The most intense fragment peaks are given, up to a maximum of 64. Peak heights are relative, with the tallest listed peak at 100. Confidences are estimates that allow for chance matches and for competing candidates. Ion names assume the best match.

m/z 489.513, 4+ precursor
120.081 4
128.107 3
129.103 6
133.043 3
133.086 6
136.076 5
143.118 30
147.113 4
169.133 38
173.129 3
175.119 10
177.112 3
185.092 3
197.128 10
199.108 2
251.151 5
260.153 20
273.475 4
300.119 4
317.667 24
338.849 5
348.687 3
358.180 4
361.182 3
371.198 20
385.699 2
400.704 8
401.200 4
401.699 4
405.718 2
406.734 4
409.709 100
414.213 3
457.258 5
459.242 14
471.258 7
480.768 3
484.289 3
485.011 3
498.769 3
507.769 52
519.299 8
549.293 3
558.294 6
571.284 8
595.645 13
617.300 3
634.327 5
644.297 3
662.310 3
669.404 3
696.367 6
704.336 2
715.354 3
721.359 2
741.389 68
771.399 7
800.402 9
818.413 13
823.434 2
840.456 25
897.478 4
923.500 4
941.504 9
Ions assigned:
175.119  y1
519.299  y4
260.153  y4++
634.327  y5
317.667  y5++
721.359  y6
361.182  y6++
818.413  y7
409.709  y7++
273.475  y7+++
459.242  y8++
507.769  y9++
338.849  y9+++
558.294  y10++
595.645  y16+++
741.389  b6
371.198  b6++
840.456  b7
941.504  b8
471.258  b8++
251.151  y4-H2O++
617.300  y5-NH3
704.336  y6-NH3
800.402  y7-H2O
400.704  y7-H2O++
401.200  y7-NH3++
498.769  y9-H2O++
549.293  y10-H2O++
823.434  b7-NH3
923.500  b8-H2O
143.118  a1
485.011  precursor-H2O++++
169.133  int(PV-CO)
185.092  int(PS)
197.128  int(PV)
199.108  int(TP)
300.119  int(PSD)
644.297  int(PSDSTR)
Proposed peptide: (cam)-IGRIEDVTPVPSDSTRR
Confidence: possible
Other contenders: IGRIE(cam)DVTPVPSDSTRR [unlikely]
Too few site-determining ions to place the modification firmly.
Neutral mass: 1954.023 Da

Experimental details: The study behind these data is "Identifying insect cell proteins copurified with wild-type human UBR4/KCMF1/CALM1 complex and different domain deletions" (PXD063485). organism=Trichoplusia ni. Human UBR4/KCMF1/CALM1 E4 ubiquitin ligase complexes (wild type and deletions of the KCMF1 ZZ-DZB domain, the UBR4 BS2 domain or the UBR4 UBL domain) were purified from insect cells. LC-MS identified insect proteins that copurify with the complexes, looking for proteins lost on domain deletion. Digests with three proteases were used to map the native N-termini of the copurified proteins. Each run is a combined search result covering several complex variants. Recorded for this sample: strain: High Five cells; material: purified recombinant human UBR4/KCMF1/CALM1 complex with copurified insect proteins; extract: HisTrap affinity and size-exclusion purification. Digest: trypsin. Spectra were recorded on Orbitrap Exploris 480 using HCD fragmentation.